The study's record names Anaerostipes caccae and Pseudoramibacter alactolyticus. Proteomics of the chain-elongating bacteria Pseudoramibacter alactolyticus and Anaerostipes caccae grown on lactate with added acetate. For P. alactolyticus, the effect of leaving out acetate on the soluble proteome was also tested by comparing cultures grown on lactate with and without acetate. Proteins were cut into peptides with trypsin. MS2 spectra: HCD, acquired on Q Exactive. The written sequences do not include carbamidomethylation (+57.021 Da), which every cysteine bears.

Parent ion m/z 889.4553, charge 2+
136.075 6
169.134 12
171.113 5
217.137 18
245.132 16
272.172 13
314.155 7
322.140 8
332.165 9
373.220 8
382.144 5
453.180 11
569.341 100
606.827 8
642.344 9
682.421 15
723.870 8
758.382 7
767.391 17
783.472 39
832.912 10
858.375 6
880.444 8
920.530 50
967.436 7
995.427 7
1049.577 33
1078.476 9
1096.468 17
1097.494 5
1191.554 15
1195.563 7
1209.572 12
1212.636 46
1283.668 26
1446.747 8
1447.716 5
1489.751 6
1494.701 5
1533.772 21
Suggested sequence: IMSYAYEHTIPVTPR
P(correct): 0.99
Mods: none; Formula: C81H124N20O23S; Monoisotopic mass: 1776.8869 Da; Share of listed intensity explained: 93%; Source protein: Glycolate oxidase, subunit GlcD (ANACAC_01353, B0MCR1); Location: 61-75; Protein's organism: Anaerostipes caccae; Order not shown by the fragments: P11-V12, P14-R15
Peak assignments: 272.17 [y2], 373.22 [y3], 569.34 [y5], 682.42 [y6], 783.47 [y7], 920.53 [y8], 1049.58 [y9], 1212.64 [y10], 606.83 [y10++], 1283.67 [y11], 642.34 [y11++], 1446.75 [y12], 723.87 [y12++], 1533.77 [y13], 767.39 [y13++], 832.91 [y14++], 245.13 [b2], 332.17 [b3], 858.38 [b7], 995.43 [b8], 1096.47 [b9], 1209.57 [b10], 758.38 [y13-H2O++], 314.16 [b3-H2O], 1078.48 [b9-H2O], 1191.55 [b10-H2O], 217.14 [a2], 967.44 [a8], 880.44 [precursor-H2O++], 322.14 [internal SYA], 382.14 [internal MSY], 453.18 [internal MSYA], 136.08 [Y immonium]